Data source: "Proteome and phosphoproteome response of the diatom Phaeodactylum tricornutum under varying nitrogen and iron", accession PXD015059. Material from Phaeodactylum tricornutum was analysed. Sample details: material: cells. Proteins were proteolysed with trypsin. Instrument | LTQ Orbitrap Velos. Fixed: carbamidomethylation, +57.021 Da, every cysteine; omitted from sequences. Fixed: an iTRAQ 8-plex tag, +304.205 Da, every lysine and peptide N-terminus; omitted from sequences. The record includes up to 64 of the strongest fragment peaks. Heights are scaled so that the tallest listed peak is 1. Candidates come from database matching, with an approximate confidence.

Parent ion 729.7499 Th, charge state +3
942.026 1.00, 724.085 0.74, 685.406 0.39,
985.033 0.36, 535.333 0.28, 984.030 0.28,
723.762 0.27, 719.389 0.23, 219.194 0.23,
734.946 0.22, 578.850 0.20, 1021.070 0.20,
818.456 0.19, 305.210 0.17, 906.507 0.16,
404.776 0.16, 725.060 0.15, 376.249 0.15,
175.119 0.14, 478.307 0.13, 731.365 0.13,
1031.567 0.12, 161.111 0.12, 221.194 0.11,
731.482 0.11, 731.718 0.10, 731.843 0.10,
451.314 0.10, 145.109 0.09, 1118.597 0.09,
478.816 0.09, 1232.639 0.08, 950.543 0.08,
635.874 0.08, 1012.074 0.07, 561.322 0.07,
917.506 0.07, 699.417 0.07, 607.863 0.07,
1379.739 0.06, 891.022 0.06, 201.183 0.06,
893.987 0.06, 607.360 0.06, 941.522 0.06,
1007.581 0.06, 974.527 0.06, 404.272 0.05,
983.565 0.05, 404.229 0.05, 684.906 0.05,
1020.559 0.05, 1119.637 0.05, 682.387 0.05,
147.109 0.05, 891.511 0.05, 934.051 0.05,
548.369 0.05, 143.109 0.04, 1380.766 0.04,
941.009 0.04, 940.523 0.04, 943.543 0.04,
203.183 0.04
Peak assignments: y1 +R at 175.119 | y4 +CLI at 561.322 | y6 +SA at 719.389 | y7 +V at 818.456 | y10 +GGV at 1031.567 | y11 +S at 1118.597 | y12 +N at 1232.639 | y14²⁺ +KF at 906.507 | b1 +A at 376.249 | b2²⁺ +K at 404.776 | b3²⁺ +F at 478.307 | b4²⁺ +N at 535.333 | b5²⁺ +S at 578.850 | b6²⁺ +G at 607.360 | b7²⁺ +G at 635.874 | b8²⁺ +V at 685.406 | b9²⁺ +V at 734.946 | b12²⁺ +SAC at 893.987 | b13²⁺ +L at 950.543 | b13-H2O²⁺ at 941.522 | b13-NH3²⁺ at 942.026 | precursor-NH3³⁺ at 724.085 | intact tag at 305.210 | b6²⁺ isotope at 607.863
Rank 1: AKFNSGGVVSACLIR
Probability correct: 99%
Modifications: only the fixed ones
Chemical formula: C82[13C]14H163N27[15N]2O26S
Monoisotopic mass: 2186.2455 Da
Precursor error: -8.1 ppm
Share of listed intensity explained: 57%
Bond coverage: 13 of 14
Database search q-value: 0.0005
From protein: Uncharacterized protein (PHATRDRAFT_50236, B7GDE6)